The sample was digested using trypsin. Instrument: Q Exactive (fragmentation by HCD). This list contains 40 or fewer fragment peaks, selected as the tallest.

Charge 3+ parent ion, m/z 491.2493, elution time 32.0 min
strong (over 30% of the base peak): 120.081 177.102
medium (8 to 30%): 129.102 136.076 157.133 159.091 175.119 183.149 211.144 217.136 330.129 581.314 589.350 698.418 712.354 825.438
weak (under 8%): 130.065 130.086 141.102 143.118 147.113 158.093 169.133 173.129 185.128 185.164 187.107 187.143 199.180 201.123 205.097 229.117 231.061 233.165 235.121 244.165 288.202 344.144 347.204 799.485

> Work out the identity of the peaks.
immonium F at 120.08, y1-NH3 at 158.09, y1 at 175.12, a2 at 177.10, internal ID-CO at 201.12, b2 at 205.10, internal ID at 229.12, internal DD at 231.06, internal PH at 235.12, internal DDV at 330.13, internal IDD at 344.14, y3 at 347.20, y5 at 581.31, y6 at 712.35, y7 at 825.44

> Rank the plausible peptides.
#1 GFIDDVIMPHATR: very strong

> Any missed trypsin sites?
No missed sites.